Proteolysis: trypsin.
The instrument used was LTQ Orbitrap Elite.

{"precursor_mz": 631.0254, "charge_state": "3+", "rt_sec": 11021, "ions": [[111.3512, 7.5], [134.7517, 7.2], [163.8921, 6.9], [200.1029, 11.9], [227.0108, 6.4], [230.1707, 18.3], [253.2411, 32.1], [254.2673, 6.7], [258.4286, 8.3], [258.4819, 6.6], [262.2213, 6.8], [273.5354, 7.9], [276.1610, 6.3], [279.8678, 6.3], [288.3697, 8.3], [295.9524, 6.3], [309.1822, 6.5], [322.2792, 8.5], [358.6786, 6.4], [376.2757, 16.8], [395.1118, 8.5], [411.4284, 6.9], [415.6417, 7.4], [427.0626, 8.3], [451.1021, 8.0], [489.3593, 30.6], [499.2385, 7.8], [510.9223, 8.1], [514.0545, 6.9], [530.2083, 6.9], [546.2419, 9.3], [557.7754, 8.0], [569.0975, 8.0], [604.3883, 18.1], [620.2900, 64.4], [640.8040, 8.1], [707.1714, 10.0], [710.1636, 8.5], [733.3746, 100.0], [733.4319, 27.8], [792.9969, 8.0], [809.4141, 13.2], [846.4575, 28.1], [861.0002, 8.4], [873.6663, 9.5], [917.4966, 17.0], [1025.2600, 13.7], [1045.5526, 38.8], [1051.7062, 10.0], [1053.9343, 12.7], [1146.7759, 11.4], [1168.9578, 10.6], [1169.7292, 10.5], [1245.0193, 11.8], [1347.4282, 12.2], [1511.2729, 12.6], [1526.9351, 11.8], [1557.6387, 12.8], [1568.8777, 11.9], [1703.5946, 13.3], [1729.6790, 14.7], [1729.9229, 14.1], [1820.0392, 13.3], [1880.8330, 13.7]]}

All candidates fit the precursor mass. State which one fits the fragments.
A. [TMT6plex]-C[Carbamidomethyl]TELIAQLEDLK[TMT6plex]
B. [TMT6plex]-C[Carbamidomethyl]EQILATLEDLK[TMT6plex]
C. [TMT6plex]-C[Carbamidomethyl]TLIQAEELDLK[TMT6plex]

The answer is A, [TMT6plex]-C[Carbamidomethyl]TELIAQLEDLK[TMT6plex]. How many b and y ions does each candidate match? 9 for A, 5 for B and 4 for C.

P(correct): 0.99
Interpreted peaks:
- 376.28: y(1)
- 489.36: y(2)
- 604.39: y(3)
- 733.43: y(4)
- 620.29: b(3)
- 733.37: b(4)
- 846.46: b(5)
- 917.50: b(6)
- 1045.55: b(7)
- 230.17: whole tag